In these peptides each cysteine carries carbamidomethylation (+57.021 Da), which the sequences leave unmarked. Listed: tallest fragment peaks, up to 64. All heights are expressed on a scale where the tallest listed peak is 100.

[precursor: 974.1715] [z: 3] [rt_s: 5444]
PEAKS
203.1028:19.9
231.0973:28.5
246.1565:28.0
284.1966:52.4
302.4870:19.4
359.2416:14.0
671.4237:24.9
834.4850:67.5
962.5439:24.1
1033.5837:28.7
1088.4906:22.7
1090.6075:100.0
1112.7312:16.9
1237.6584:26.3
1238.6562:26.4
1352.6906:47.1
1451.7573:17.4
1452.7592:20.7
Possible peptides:
  TEQSETQQRPALVVDFGAQYAQLIAR via the M+1 peak	highly likely
  TEQTETSQRPVLVVDFGAQYAQLIAR	less likely
PTMs: none | Matched intensity: 94% | Neutral mass: 2919.493 Da (M+1 peak) | Order taken from the database: T1-E2, Q3-R9, P10-V13, A21-L23, A25-R26
Assigned peaks for the leading candidate: 203.1028 [a2], 231.0973 [b2], 246.1565 [y2], 284.1966 [int ALV], 359.2416 [y3], 671.4237 [y6], 834.4850 [y7], 962.5439 [y8], 1033.5837 [y9], 1088.4906 [b9], 1090.6075 [y10], 1237.6584 [y11], 1238.6562 [y11 M+1], 1352.6906 [y12], 1451.7573 [y13], 1452.7592 [y13 M+1]

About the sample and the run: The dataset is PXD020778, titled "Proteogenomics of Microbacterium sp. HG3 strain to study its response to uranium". This one is from Microbacterium sp. Digestion enzyme: trypsin. Mass spectrometer: Q Exactive HF.